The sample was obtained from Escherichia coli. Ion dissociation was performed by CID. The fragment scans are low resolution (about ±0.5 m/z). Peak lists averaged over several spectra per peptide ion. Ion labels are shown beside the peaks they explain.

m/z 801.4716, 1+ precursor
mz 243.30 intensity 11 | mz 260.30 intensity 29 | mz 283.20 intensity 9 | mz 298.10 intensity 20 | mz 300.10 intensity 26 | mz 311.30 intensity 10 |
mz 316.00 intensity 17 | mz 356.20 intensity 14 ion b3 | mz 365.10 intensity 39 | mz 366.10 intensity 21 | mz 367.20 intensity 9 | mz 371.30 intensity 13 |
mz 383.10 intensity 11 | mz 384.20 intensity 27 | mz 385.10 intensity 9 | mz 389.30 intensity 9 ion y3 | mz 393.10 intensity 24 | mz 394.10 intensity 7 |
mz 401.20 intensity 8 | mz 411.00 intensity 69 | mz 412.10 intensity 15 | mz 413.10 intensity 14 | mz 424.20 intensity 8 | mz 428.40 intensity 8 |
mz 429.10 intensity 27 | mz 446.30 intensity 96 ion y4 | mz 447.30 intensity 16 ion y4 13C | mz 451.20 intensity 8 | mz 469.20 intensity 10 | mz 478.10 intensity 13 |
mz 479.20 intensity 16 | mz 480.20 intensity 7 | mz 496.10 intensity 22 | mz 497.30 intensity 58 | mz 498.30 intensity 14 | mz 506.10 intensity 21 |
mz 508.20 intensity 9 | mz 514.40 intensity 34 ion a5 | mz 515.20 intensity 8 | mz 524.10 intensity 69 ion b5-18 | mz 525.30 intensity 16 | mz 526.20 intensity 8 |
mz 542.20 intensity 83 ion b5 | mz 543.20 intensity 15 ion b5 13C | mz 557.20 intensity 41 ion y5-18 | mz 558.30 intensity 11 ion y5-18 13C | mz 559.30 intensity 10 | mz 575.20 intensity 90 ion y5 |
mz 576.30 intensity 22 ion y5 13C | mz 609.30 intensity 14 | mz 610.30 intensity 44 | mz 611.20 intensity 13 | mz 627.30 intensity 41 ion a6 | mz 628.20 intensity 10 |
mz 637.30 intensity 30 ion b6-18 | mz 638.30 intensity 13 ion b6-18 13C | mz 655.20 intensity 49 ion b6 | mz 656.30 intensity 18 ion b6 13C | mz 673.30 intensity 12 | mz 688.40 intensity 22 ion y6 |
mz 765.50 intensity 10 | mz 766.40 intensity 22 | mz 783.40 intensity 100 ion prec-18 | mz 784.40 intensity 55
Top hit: LLEGELK
Match probability: 99%
Could also be: -
Modified residues: none
Molecular formula: C36H64N8O12
Theoretical neutral mass: 800.4644 Da
Explained intensity: 48%
From protein: Aldehyde dehydrogenase B (aldB, P37685)
Residues: 380-386
Organism: Escherichia coli
Stretches of unproven order: none